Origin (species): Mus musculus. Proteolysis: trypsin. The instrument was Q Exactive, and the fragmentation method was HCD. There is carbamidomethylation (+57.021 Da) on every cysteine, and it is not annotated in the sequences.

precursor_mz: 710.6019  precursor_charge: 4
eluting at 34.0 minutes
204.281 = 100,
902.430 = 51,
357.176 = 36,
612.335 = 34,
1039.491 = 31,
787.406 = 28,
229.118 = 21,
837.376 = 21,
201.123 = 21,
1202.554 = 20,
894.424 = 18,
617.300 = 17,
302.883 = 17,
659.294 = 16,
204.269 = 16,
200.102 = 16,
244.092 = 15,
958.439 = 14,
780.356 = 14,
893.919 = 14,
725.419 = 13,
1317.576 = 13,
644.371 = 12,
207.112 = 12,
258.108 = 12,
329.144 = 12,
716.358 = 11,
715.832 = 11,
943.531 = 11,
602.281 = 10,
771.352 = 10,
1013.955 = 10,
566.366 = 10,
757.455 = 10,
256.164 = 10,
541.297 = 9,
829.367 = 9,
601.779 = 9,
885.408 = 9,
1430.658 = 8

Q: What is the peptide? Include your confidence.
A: VEQIAAIAQELNELDYHDAVNVNDR
How sure: 99%

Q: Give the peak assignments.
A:
200.102,AQ internal
201.123,a2+
229.118,b2+
244.092,NE internal
256.164,IAA internal
258.108,EQ internal
329.144,AQE internal
357.176,b3+
541.297,b5+
601.779,y10++
602.281,y10++ isotope
612.335,b6+
617.300,y5+
659.294,y11++
715.832,y12++
725.419,b7+
771.352,y13-H2O++
780.356,y13++
787.406,y7+
837.376,y14++
885.408,y8-NH3+
893.919,y15++
894.424,y15++ isotope
902.430,y8+
958.439,y16++
1013.955,y17-NH3++
1039.491,y9+
1202.554,y10+
1317.576,y11+
1430.658,y12+